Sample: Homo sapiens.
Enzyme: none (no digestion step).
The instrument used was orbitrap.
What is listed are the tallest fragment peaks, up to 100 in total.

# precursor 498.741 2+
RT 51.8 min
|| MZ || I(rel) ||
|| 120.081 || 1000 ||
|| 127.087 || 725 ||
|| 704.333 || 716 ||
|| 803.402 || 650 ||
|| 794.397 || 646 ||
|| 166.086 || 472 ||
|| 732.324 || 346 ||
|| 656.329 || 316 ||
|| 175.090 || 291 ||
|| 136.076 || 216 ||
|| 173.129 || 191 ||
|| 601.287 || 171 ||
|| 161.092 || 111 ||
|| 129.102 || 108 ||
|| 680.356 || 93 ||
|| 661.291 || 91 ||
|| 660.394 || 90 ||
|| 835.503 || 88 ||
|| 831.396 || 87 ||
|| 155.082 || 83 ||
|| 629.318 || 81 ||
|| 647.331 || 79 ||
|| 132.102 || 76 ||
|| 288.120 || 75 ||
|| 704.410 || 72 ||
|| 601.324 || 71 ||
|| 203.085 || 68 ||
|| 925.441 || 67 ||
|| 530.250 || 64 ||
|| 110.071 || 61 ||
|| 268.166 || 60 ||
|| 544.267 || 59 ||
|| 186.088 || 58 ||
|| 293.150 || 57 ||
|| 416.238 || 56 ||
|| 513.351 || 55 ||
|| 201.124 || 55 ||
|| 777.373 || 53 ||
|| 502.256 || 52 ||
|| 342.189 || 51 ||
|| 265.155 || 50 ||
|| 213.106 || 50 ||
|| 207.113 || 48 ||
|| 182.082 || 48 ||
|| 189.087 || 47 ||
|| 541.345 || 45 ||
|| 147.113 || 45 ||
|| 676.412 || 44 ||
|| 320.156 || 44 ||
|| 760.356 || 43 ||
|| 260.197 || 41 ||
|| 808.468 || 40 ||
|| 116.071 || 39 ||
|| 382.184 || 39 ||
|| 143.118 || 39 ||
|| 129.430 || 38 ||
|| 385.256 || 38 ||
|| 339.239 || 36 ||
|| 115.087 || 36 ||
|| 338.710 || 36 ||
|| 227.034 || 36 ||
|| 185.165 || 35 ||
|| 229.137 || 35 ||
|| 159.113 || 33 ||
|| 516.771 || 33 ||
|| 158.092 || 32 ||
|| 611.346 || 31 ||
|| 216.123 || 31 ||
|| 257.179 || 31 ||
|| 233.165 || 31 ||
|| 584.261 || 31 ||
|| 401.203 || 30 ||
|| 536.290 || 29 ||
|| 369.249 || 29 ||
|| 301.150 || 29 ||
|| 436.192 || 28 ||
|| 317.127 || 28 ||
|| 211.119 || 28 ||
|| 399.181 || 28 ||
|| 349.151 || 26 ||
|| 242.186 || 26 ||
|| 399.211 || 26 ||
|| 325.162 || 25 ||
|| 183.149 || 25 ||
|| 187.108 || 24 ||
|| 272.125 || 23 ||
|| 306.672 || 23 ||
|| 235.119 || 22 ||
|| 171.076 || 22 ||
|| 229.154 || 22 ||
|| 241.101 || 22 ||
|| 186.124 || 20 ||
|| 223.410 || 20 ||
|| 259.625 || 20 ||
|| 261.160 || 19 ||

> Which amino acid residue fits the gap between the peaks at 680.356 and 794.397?
The separation is 114.041, consistent with asparagine (N) at residue mass 114.043.

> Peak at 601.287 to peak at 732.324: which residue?
The observed gap, 131.037, agrees with the residue mass of methionine (M), 131.040.

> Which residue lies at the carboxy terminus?
F = phenylalanine.

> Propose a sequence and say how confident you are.
1) AMNARGMVF | 99%

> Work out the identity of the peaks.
[(166.086, "y1"), (265.155, "y2"), (680.356, "y6"), (794.397, "y7"), (925.441, "y8"), (203.085, "b2"), (317.127, "b3"), (544.267, "b5"), (601.287, "b6"), (301.150, "b6^2"), (732.324, "b7"), (831.396, "b8"), (777.373, "y7-17"), (584.261, "b6-17"), (175.090, "a2"), (704.333, "a7"), (803.402, "a8"), (342.189, "int NAR"), (399.211, "int NARG"), (120.081, "immonium F")]

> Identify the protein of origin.
Basement membrane-specific heparan sulfate proteoglycan core protein (HSPG2, P98160), residues 481 to 489.

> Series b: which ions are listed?
b2, b3, b5, b6, b7 and b8.

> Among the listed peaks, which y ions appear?
y1, y2, y6, y7 and y8.